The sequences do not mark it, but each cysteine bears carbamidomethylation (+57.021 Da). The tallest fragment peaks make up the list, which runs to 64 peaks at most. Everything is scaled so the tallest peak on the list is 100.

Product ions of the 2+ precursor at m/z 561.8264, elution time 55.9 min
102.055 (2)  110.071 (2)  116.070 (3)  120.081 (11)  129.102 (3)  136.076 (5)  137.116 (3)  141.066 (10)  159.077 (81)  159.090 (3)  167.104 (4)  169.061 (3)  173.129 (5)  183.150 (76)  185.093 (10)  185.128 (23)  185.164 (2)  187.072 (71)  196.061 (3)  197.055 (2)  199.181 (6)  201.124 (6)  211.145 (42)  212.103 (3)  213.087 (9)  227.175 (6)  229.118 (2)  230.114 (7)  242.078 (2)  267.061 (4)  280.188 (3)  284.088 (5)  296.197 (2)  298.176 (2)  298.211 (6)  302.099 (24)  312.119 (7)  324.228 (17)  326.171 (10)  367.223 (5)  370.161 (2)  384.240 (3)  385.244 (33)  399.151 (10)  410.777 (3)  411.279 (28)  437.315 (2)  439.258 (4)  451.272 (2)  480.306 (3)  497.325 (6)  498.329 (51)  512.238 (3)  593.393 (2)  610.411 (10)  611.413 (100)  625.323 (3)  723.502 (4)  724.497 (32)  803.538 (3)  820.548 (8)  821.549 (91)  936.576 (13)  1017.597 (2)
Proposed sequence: DADPILISLR(+10.01)
Match confidence: secure, 99%
Modified residues: a heavy SILAC label on R10 | Elemental formula: C43[13C]6H85N9[15N]4O16 | Theoretical neutral mass: 1121.6320 Da | Precursor error: +5.6 ppm | Matched intensity: 85% | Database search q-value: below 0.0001 | Source protein: Coronin-1B (CORO1B, Q9BR76) | Protein positions: 384-393 | Order not fixed by the main ion series: D1-A2
Fragment matches: 159.077 a2 | 169.061 b2-H2O | 173.129 int. IS-CO | 183.150 int. PI-CO | 185.093 int. DP-CO | 185.128 y1 | 187.072 b2 | 199.181 int. IL-CO | 201.124 int. IS | 211.145 int. PI | 213.087 int. DP | 227.175 int. IL | 284.088 b3-H2O | 298.211 y2 | 302.099 b3 | 324.228 int. PIL | 326.171 int. DPI | 385.244 y3 | 399.151 b4 | 411.279 y7(2+) | 437.315 int. PILI | 439.258 int. DPIL | 498.329 y4 | 512.238 b5 | 611.413 y5 | 625.323 b6 | 724.497 y6 | 803.538 y7-H2O | 821.549 y7 | 936.576 y8

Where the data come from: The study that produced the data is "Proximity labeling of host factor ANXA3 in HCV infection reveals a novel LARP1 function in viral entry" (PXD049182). Sample details: organism: Homo sapiens; hepatitis C virus; strain: Huh7.5; material: cell lysate streptavidin pull-down; extract: biotinylated proteins, streptavidin enrichment, in-gel trypsin digest. Digestion enzyme: trypsin. Fragmentation was carried out by HCD, with Q Exactive as the instrument.